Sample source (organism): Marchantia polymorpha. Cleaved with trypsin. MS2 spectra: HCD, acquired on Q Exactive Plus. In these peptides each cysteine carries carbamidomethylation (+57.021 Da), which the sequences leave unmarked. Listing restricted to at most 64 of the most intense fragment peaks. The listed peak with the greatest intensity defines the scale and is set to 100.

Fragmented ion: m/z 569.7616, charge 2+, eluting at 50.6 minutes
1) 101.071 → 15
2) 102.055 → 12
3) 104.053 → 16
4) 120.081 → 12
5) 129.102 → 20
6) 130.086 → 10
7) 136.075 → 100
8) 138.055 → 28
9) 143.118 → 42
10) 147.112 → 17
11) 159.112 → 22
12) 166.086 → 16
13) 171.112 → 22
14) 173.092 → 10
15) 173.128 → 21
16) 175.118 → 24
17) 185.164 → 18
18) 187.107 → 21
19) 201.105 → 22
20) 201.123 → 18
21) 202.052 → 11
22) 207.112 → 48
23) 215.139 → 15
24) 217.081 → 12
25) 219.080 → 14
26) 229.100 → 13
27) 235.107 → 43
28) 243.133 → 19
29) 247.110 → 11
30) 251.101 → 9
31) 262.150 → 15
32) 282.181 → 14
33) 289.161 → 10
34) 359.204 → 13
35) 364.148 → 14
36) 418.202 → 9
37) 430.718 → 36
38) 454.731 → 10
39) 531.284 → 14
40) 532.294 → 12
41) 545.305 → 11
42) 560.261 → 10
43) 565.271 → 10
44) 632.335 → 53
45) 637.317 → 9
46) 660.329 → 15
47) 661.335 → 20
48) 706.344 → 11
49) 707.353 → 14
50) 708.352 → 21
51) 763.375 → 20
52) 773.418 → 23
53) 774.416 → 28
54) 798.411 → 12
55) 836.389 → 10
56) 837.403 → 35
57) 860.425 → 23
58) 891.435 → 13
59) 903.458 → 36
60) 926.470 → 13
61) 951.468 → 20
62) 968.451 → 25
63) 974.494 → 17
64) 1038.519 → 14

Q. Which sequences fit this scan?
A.
* YDPMSSVPSR - very strong

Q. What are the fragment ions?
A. imm M (104.053) | imm Y (136.075) | y1+ (175.118) | a2+ (251.101) | y2+ (262.150) | y3+ (359.204) | y8++ (430.718) | y5+ (545.305) | y6+ (632.335) | y7+ (763.375) | y8+ (860.425)

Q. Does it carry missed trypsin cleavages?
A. Missed cleavages: none.